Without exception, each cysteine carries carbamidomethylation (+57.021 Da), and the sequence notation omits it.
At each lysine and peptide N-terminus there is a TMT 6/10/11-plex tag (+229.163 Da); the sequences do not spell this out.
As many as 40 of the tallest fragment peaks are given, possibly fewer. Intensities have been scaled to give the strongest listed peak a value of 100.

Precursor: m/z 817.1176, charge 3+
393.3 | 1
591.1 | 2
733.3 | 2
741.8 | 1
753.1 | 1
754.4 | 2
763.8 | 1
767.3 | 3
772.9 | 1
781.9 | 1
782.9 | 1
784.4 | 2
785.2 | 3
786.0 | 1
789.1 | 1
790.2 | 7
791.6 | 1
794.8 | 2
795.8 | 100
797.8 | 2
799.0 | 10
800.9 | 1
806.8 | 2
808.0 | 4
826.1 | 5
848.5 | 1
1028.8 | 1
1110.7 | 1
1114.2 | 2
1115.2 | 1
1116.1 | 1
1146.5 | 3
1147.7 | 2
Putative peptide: unassigned
Measured neutral mass: 2448.331 Da

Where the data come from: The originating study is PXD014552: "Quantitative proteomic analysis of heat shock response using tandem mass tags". Derived from Saccharomyces cerevisiae. Conditions of this sample: run type: fraction series; method: TMT 2-plex, multinotch SPS-MS3, Orbitrap Fusion; fraction: fraction 6. The fragment scans are low resolution (about ±0.5 m/z).